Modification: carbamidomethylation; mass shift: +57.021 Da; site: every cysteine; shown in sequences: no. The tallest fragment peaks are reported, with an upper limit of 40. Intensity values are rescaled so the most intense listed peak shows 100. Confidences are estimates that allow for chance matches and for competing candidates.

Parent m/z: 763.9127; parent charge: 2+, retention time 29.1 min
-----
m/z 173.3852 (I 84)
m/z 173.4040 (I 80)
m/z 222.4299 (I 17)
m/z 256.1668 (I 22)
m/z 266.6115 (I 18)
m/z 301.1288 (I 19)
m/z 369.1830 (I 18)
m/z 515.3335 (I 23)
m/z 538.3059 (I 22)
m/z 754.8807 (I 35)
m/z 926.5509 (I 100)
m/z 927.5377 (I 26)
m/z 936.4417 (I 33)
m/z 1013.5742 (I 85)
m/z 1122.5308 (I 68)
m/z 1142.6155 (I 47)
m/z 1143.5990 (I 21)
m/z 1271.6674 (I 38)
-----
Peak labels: b3 (256.1668), y5 (515.3335), y9 (926.5509), y10 (1013.5742), y11 (1142.6155), y12 (1271.6674)
Possible identities:
1) AAIEESPSQVALVGR, probability 90%
Monoisotopic mass: 1525.8100 Da | Precursor mass error: +0.5 ppm | Backbone bonds with an ion: 5 of 14 | Protein match: Pyridoxamine 5'-phosphate oxidase (FEAC_06560, A0A0D8FYM7) | Position in protein: 92-106 | Termini: one end was not made by the enzyme | Residues the ladder does not order: A1-I3, P7-V10, A11-R15

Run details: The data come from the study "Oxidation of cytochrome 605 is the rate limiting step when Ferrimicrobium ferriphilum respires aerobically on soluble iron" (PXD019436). Source organism: Ferrimicrobium acidiphilum DSM 19497. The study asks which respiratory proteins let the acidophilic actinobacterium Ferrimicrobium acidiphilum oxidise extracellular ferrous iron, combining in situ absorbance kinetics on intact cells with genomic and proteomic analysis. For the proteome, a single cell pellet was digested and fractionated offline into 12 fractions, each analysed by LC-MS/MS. The sample: run type: fraction series; strain: DSM 19497; material: cells; fraction: basic reverse phase fraction 06. The enzyme used for digestion was trypsin. The fragmentation method was HCD, and the measurements were made on Orbitrap Fusion.